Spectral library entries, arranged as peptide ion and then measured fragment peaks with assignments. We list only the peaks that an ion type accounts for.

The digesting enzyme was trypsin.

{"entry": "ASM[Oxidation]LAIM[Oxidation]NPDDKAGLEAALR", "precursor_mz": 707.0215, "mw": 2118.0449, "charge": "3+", "mass": [157.13,171.11,175.12,185.13,233.13,235.08,242.15,261.13,288.10,306.11,332.16,401.19,419.19,430.28,462.24,490.24,559.32,628.34,685.35,726.87,729.44,758.87,783.42,800.46,815.42,818.93,850.93,875.48,907.48,928.56,1255.66], "ab": [0.16,0.12,0.32,0.12,0.17,0.13,0.11,0.20,0.18,0.41,0.13,0.11,0.19,0.21,0.17,0.16,0.21,0.33,0.30,0.17,0.37,0.50,0.28,0.40,0.72,0.37,1.00,0.25,0.56,0.15,0.37], "annotation": ["internal-LA-CO","internal-GL","y1+","internal-LA","internal-M[Oxidation]L-CO","internal-SM[Oxidation]","internal-AGL","internal-M[Oxidation]L","b3-H2O+","b3+","internal-M[Oxidation]LA","b4-H2O+","b4+","y4+","a5+","b5+","y5+","y12++","y13++","y14-CH4SO++","y7+","y14++","y8-NH3+","y8+","y15++","y16-CH4SO++","y16++","y17-CH4SO++","y17++","y9+","y12+"]}
Assignment confidence: 99%

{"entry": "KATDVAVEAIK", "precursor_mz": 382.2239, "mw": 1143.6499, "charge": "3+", "mass": [84.04,84.08,86.10,101.11,102.06,129.10,130.09,143.12,147.11,155.08,171.11,173.09,183.11,200.14,201.09,201.12,229.12,260.20,280.18,300.16,331.23,371.19,387.19,398.20,416.21,442.27,460.28,487.29,497.27,515.28,559.35,568.31,586.32,630.38], "ab": [0.07,0.36,1.00,0.02,0.09,0.31,0.14,0.22,0.32,0.02,0.09,0.07,0.02,0.02,0.09,0.14,0.11,0.13,0.04,0.19,0.17,0.06,0.05,0.05,0.37,0.10,0.29,0.05,0.05,0.32,0.29,0.04,0.17,0.15], "annotation": ["immonium E-H2O","immonium K-NH3","immonium L/I","a1+","immonium E","y1-H2O+","y1-NH3+","internal-VA-CO","y1+","internal-AT-H2O","internal-VA","internal-AT","b2-NH3+","b2+","internal-EA","internal-VE-CO","internal-VE","y2+","y5++","internal-AVE","y3+","internal-AVEA","internal-ATDV","b4-H2O+","b4+","y4-H2O+","y4+","a5+","b5-H2O+","b5+","y5+","b6-H2O+","b6+","y6+"]}
Assignment confidence: 99%

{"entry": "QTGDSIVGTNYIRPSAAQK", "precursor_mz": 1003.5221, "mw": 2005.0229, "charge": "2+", "mass": [147.11,201.12,212.10,230.11,258.14,384.15,385.13,402.16,471.18,472.17,489.19,584.27,585.26,601.33,653.34,683.34,684.33,701.35,702.88,757.43,794.44,802.94,870.51,888.96,930.47,939.50,994.51,995.01,1033.58,1147.61,1248.66,1287.68,1288.66,1305.69,1387.73,1404.76,1517.84,1604.88], "ab": [0.04,0.02,0.02,0.04,0.04,0.06,0.07,0.04,0.02,0.13,0.04,0.06,0.07,0.13,0.02,0.05,0.05,0.02,0.05,0.13,0.02,0.14,0.05,0.04,0.05,0.05,0.41,1.00,0.06,0.08,0.10,0.02,0.05,0.50,0.05,0.34,0.04,0.06], "annotation": ["y1+","internal-SI","b2-H2O+","b2+","y2-NH3+","b4-H2O+","b4-NH3+","b4+","b5-H2O+","b5-NH3+","b5+","b6-H2O+","b6-NH3+","y6+","y12++","b7-H2O+","b7-NH3+","b7+","y13++","y7+","y15-NH3++","y15++","y8+","y17++","b18++","y18++","parent-H2O++","parent-NH3++","y9+","y10+","y11+","y12-H2O+","y12-NH3+","y12+","y13-NH3+","y13+","y14+","y15+"]}
Assignment confidence: 99%

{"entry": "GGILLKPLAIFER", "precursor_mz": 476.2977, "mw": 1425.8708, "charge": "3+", "mass": [102.06,115.05,120.08,143.12,157.13,171.11,175.12,183.15,185.13,199.18,200.14,211.14,226.12,227.17,228.13,242.19,282.18,304.16,313.22,341.22,410.28,423.25,451.23,454.30,478.78,487.29,564.31,600.38,635.35,748.44,845.49,863.57,973.58], "ab": [0.05,0.07,0.36,0.07,0.08,0.05,0.24,0.10,0.05,0.17,0.07,0.12,0.07,0.09,0.30,0.14,0.07,0.07,0.05,0.10,0.07,0.13,0.49,0.05,0.06,0.20,0.23,0.07,0.26,0.09,1.00,0.09,0.06], "annotation": ["immonium E","b2+","immonium F","internal-GI-CO","internal-LA-CO","internal-GI","y1+","internal-PL-CO","internal-LA","internal-IL-CO","a3+","internal-PL","y3++","internal-IL","b3+","internal-LK","internal-PLA","y2+","a4+","b4+","internal-KPLA","y7++","y3+","b5+","y8-NH3++","y8++","y4+","y10++","y5+","y6+","y7+","b9+","y8+"]}
Assignment confidence: 99%

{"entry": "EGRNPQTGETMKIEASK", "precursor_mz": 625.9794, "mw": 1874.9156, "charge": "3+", "mass": [129.10,130.09,147.11,226.12,234.14,305.18,383.18,392.19,434.22,439.21,454.24,457.21,485.22,547.31,597.80,619.97,675.41,682.33,783.38,786.37,806.45,840.39,907.49,969.44,1093.56,1194.59,1201.52], "ab": [1.00,0.34,0.51,0.06,0.21,0.16,0.11,0.06,0.13,0.24,0.20,0.26,0.06,0.23,0.10,0.62,0.20,0.23,0.09,0.12,0.24,0.12,0.21,0.26,0.20,0.21,0.14], "annotation": ["y1-H2O+","y1-NH3+","y1+","internal-PQ","y2+","y3+","b7-H2O++","b7++","y4+","b4-H2O+","y8++","b4+","b9++","y5+","y11++","parent-H2O+++","y6+","b6+","b7+","b14++","y7+","b8+","y8+","b9+","y10+","y11+","b11+"]}
Assignment confidence: 99%